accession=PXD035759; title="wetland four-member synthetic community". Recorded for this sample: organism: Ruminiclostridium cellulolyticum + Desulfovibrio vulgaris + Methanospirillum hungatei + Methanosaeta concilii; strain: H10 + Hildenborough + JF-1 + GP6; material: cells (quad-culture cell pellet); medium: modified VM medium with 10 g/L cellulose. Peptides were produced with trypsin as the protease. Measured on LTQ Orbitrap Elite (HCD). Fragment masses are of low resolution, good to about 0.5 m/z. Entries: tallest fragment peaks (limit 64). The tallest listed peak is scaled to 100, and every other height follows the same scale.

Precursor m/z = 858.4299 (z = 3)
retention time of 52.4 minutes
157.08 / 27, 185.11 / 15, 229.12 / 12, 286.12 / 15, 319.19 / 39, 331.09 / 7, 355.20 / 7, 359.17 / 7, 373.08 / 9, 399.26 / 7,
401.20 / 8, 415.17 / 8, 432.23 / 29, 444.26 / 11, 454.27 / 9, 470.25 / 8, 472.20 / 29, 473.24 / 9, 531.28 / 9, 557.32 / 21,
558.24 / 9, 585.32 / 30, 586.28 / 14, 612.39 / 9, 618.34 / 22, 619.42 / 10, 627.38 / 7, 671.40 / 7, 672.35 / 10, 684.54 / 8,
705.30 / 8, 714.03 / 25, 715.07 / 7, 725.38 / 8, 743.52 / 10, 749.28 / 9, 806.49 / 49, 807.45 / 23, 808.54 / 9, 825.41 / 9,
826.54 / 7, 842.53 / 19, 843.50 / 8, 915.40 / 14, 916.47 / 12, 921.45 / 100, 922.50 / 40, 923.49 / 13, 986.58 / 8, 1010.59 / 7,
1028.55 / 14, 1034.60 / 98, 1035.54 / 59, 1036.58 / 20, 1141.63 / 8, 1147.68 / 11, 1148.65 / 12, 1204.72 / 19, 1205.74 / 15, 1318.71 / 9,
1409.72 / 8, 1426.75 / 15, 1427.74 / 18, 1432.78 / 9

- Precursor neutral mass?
  2572.268 Da, from (m/z − 1.00728) × 3.

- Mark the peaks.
  319.19 y3 | 432.23 y4 | 531.28 y5 | 618.34 y6 | 749.28 y7 | 806.49 y8 | 921.45 y9 | 1034.60 y10 | 1147.68 y11 | 1204.72 y12 | 1318.71 y13 | 1432.78 y14 | 185.11 b2 | 415.17 b4 | 472.20 b5 | 585.32 b6 | 672.35 b7 | 743.52 b8 | 915.40 b10 | 1028.55 b11 | 1141.63 b12 | 1426.75 b15 | 714.03 b15²⁺ | 454.27 b5-H2O | 725.38 b8-H2O | 1010.59 b11-H2O | 1409.72 b15-NH3 | 157.08 a2 | 444.26 a5 | 557.32 a6 | 473.24 b5 isotope | 586.28 b6 isotope | 619.42 y6 isotope | 807.45 y8 isotope | 922.50 y9 isotope | 1035.54 y10 isotope | 1205.74 y12 isotope

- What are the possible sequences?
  {"AIDDGISAGDILNNGLLDGMSVIGDK": "secure, 99%"}

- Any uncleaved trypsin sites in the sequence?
  No missed cleavages.

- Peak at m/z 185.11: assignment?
  The peak at m/z 185.11 is b2: the first 2 residues (AI), charge 1+.

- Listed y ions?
  y3, y4, y5, y6, y7, y8, y9, y10, y11, y12, y13 and y14.